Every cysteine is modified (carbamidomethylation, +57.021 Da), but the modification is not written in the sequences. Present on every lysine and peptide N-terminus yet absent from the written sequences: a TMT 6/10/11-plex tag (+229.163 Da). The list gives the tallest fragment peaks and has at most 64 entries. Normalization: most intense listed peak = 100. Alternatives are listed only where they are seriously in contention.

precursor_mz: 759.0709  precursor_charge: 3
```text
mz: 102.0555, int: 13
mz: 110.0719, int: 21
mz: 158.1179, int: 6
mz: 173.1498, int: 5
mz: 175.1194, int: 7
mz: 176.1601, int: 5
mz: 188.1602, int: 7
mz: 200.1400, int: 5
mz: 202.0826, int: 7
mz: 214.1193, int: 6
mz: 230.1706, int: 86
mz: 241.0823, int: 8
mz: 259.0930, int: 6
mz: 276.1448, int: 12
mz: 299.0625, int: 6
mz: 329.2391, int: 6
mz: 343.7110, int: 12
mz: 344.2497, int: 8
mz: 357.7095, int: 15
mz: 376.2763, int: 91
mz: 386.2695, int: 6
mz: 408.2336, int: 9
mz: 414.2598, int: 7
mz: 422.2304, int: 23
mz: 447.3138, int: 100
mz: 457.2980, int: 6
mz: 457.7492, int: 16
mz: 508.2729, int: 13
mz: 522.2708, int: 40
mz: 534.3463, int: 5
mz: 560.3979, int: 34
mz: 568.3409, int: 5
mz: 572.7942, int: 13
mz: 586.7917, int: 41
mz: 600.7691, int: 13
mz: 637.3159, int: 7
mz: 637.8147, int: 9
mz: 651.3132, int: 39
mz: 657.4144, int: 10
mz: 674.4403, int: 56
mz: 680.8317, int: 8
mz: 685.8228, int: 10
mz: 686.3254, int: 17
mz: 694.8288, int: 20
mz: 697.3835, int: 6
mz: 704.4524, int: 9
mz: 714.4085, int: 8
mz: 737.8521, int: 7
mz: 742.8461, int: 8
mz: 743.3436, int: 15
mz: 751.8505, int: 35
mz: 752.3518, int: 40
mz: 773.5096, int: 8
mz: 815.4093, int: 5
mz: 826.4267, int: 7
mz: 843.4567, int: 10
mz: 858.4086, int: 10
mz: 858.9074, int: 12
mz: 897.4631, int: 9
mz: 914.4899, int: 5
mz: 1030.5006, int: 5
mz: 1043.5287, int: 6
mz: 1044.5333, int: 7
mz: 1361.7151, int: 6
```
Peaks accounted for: 102.0555 (immonium E) | 202.0826 (internal-SN) | 214.1193 (internal-NV) | 230.1706 (tag ion) | 241.0823 (internal-EE-H2O) | 259.0930 (internal-EE) | 357.7095 (b4^2) | 376.2763 (y1) | 386.2695 (b1) | 422.2304 (b5^2) | 447.3138 (y2) | 457.7492 (b6^2) | 522.2708 (b7^2) | 560.3979 (y3) | 568.3409 (b3-NH3) | 586.7917 (b8^2) | 651.3132 (b9^2) | 657.4144 (y4-NH3) | 674.4403 (y4) | 685.8228 (b10-H2O^2) | 686.3254 (b10-H2O^2 isotope) | 694.8288 (b10^2) | 697.3835 (b4-NH3) | 714.4085 (b4) | 742.8461 (b11-H2O^2) | 743.3436 (b11-NH3^2) | 751.8505 (b11^2) | 752.3518 (b11^2 isotope) | 773.5096 (y5) | 826.4267 (b5-NH3) | 843.4567 (b5) | 858.4086 (b13^2) | 858.9074 (b13^2 isotope) | 897.4631 (b6-NH3) | 914.4899 (b6) | 1043.5287 (b7) | 1044.5333 (b7 isotope) | 1361.7151 (y10)
Ranking: {"RQAEEAEEQ[+0.9840]SNVNLAK": "very strong"}
Modified residues: deamidation on Q9
Calculated mass: 2274.1857 Da
Precursor error: +2.2 ppm
Backbone bonds with an ion: 13 of 15
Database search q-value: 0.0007

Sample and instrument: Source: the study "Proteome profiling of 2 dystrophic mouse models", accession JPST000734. Sample organism: Mus musculus. Cleaved with trypsin. The instrument was Q Exactive, and the fragmentation method was HCD.